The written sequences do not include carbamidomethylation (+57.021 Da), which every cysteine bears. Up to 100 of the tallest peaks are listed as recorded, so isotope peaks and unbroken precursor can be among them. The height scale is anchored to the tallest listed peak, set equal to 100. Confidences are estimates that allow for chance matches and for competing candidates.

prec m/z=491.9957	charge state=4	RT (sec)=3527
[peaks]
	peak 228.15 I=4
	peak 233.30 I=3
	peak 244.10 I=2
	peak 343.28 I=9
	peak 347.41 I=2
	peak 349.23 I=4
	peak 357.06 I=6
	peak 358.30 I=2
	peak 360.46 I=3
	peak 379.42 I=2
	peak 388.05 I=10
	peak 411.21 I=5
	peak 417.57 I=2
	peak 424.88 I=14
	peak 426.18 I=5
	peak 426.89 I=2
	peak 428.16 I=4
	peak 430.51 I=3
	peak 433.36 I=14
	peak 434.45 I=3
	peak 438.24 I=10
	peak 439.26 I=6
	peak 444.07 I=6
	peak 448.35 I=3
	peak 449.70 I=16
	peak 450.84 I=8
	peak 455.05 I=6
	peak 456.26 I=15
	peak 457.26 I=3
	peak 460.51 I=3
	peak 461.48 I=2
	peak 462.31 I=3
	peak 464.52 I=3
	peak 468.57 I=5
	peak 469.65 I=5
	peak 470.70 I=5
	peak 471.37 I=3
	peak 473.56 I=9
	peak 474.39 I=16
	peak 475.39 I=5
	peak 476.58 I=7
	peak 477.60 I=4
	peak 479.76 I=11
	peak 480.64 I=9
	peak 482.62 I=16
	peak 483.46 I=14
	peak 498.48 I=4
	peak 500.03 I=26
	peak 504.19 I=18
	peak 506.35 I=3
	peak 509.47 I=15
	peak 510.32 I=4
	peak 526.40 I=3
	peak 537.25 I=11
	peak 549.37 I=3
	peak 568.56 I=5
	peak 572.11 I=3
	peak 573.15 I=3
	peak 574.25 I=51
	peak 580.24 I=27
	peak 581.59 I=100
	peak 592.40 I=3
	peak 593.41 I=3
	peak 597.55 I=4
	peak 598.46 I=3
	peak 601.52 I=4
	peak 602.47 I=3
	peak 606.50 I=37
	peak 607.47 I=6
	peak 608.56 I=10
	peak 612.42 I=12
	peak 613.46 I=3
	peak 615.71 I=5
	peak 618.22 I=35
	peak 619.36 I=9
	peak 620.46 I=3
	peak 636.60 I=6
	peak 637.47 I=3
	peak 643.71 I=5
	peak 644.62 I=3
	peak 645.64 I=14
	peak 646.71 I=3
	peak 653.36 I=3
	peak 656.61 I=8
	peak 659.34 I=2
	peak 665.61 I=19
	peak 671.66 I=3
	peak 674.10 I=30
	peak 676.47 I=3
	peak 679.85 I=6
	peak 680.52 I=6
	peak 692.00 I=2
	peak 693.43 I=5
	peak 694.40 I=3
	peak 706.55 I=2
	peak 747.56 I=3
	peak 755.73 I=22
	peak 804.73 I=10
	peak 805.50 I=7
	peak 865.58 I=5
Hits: {"INEVYGQYFNEHKPAR": "99%"}
Theoretical neutral mass: 1963.9541 Da | Error: -0.2 ppm | Matched intensity: 47% | From protein: Uncharacterized protein (NWMN_0460, A0A0H3K748)
Matched peaks: 343.28 -> y3; 388.05 -> y9+++; 438.24 -> b4-H2O; 449.70 -> y11+++; 456.26 -> b4; 457.26 -> b4 M+1; 471.37 -> y4; 500.03 -> y8++; 504.19 -> y12+++; 537.25 -> y13+++; 574.25 -> b14+++; 580.24 -> y14+++; 581.59 -> y9++; 608.56 -> y5; 618.22 -> y15+++; 645.64 -> y10++; 674.10 -> y11++; 676.47 -> b6; 755.73 -> y12++

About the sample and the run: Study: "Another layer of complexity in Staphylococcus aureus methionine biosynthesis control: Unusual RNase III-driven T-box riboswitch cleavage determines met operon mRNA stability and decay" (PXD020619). Sample organism: Staphylococcus aureus subsp. aureus str. Newman. The proteins had been digested by trypsin. Fragmentation was done with CID. Fragment masses are of low resolution, good to about 0.5 m/z.